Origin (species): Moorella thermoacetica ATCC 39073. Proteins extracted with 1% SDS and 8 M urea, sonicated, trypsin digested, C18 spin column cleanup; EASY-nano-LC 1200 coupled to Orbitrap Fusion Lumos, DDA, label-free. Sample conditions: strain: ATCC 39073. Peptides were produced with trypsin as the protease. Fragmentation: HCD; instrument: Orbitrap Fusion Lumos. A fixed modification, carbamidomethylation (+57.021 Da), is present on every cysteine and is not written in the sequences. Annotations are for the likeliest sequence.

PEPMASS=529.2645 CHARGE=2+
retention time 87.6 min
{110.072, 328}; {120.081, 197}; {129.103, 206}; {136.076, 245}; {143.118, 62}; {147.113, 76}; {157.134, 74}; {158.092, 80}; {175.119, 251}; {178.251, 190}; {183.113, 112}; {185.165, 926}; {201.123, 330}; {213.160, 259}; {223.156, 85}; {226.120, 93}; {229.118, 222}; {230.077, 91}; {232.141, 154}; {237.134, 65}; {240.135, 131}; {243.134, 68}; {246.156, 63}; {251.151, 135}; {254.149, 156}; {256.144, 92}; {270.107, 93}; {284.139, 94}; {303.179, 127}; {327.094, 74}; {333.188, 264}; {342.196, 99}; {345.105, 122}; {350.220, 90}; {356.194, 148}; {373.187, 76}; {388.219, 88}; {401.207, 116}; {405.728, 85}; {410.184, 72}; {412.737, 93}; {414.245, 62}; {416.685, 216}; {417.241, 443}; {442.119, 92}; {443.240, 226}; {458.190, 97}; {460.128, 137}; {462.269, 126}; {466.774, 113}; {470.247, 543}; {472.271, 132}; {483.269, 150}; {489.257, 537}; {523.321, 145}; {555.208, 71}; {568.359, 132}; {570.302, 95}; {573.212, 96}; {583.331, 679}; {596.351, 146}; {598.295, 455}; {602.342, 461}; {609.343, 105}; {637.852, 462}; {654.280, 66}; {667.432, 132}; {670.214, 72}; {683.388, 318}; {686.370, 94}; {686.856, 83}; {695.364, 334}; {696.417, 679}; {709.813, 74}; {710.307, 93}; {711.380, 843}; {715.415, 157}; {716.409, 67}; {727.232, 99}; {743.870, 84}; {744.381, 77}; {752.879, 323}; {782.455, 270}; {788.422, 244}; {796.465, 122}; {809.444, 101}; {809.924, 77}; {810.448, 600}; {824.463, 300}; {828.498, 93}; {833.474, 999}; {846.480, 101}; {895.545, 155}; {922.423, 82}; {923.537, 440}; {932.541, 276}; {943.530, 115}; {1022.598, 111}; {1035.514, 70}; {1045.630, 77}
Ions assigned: 158.092: y1-NH3, 175.119: y1, 232.141: y2, 270.107: b3, 303.179: y3, 443.240: y7(2+), 489.257: y4, 602.342: y5, 788.422: y6
Possible sequences:
1) DGPWLWAGR - 0.90
Mods: none
Chemical formula: C50H68N14O12
Calculated mass: 1056.5141 Da
Mass error: +0.3 ppm
Source protein: Glycosyltransferase subfamily 4-like N-terminal domain-containing protein (Moth_0664, Q2RKP9)
Residues: 185-193
Species: Moorella thermoacetica
Order taken from the database: D1-G2
Probably mixed in: VLDTRPQLVIDDGGDLVHLLHTGR, 5+, precursor 528.69. Ions: 213.160: b2, 333.188: y3, 470.247: y4, 583.331: y5, 696.417: y6, 810.448: b7, 833.474: y7, 923.537: b8, 932.541: y8, 1022.598: b9, 1045.630: y9